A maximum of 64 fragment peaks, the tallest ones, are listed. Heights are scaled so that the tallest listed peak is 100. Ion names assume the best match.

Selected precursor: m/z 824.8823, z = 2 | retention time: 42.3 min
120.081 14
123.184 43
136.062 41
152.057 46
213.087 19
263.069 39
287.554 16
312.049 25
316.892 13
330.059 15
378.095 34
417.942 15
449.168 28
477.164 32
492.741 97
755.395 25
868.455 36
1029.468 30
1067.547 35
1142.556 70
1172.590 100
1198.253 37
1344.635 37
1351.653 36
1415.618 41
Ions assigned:
1172.590	y_11
263.069	b_2
378.095	b_3
477.164	b_4
1029.468	b_9
1142.556	b_10
1351.653	b_13-CH4SO
449.168	a_4
Candidates:
1. M(ox)DDVPERGLISDAQS	90%
Chemical formula: C66H109N19O28S
Precursor error: +5.5 ppm
Cleavages seen: 5 of 14
Protein: Seizure 6-like protein 2 (SEZ6L2, Q6UXD5)
Protein's organism: Homo sapiens
Observed mass: 1647.750 Da

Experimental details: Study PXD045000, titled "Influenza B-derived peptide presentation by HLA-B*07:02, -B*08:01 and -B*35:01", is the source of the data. The sample derives from Homo sapiens. The study identifies influenza B virus peptides presented by HLA-B*07:02, -B*08:01 and -B*35:01, using C1R B-lymphoblastoid cells transfected with each allele, infected with influenza B or left uninfected, and profiling HLA class I immunopeptidomes. This deposit holds the uninfected C1R.B*07:02 and C1R.B*35:01 samples, each split into 9 peptide fraction pools. Sample details: strain: C1R.B*35:01; material: B-lymphoblastoid cells; genotype: transfected with HLA-B*35:01; treatment: uninfected; extract: HLA class I peptides immunopurified with W6/32 antibody; fraction: pool 5. The peptides were measured without protease digestion. The peptides were measured on Q Exactive.